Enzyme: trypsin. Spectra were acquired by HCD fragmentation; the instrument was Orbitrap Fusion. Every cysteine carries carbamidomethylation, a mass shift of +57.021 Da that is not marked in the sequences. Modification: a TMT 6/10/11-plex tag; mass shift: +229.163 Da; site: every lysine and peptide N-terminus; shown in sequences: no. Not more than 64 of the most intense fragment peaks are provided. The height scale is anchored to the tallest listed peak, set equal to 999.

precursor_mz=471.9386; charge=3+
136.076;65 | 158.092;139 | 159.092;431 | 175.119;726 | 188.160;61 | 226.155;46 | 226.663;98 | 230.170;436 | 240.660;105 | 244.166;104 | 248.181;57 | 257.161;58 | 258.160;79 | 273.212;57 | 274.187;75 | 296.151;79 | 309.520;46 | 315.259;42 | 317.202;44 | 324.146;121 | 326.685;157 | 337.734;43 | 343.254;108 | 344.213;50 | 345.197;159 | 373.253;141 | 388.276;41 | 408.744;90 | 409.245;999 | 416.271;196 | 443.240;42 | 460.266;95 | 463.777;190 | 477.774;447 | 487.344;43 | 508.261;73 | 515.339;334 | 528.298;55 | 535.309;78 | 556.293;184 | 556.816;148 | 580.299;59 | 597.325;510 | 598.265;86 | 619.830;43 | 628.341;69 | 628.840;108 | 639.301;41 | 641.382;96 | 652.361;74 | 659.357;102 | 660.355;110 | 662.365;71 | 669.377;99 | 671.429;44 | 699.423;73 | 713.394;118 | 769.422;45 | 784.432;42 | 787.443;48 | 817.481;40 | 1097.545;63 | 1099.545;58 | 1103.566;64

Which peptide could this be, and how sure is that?
DKDHWVR 0.99

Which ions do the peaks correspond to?
y(1) +R at 175.12, y(2) +V at 274.19, y(3) +W at 460.27, y(4) +H at 597.33, y(6)^2 +KD at 535.31, b(1) +D at 345.20, b(3) +KD at 817.48, b(3)^2 at 409.25, b(4)^2 +H at 477.77, y(1)-NH3 at 158.09, y(2)-NH3 at 257.16, y(3)-NH3 at 443.24, y(4)-NH3 at 580.30, a(1) at 317.20, int. HW-CO at 296.15, int. HW at 324.15, Imm-W at 159.09, tag ion at 230.17

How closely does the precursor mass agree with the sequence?
The m/z calculates to 471.9383, so the error is +0.7 ppm.

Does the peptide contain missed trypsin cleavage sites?
No cut occurred after K2, so the count is 1.

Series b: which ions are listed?
b1, b3 and b4.

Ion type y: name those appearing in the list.
y1, y2, y3, y4 and y6.